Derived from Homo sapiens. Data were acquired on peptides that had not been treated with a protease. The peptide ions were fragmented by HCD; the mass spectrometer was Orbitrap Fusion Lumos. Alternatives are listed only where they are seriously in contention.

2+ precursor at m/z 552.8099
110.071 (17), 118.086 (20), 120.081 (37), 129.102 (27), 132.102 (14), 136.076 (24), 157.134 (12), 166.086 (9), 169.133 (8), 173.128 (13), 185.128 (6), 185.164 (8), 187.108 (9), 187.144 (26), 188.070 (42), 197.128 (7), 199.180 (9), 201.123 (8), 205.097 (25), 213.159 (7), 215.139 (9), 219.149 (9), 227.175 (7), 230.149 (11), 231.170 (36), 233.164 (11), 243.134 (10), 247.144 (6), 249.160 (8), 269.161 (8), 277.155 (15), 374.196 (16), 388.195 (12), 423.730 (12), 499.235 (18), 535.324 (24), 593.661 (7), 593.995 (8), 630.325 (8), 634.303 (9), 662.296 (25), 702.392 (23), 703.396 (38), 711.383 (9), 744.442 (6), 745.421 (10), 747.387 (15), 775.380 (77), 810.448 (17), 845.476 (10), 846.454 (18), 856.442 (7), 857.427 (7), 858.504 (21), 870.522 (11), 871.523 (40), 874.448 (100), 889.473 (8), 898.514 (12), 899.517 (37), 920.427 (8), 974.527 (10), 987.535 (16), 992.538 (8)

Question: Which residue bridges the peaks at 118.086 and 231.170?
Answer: The gap equals 113.084 and corresponds to leucine or isoleucine (L/I), which has a residue mass of 113.084.

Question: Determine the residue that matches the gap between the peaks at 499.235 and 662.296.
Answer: The residue mass of tyrosine (Y) is 163.063, which matches the gap of 163.061.

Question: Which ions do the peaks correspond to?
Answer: 118.086 y1+ +V; 231.170 y2+ +L; 499.235 b4+; 662.296 b5+ +Y; 775.380 b6+ +L; 388.195 b6++; 874.448 b7+ +V; 987.535 b8+ +L; 213.159 y2-H2O+; 711.383 b6-CH4SO+; 810.448 b7-CH4SO+; 856.442 b7-H2O+; 634.303 a5+; 747.387 a6+; 846.454 a7+; 110.071 immonium H; 136.076 immonium Y

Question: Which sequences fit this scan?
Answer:
1. TM[Oxidation]LHYLVLV, 0.95

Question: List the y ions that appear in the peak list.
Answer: y1 and y2.

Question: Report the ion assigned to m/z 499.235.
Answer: m/z 499.235 is b4+: the first 4 residues (TMLH), charge 1+.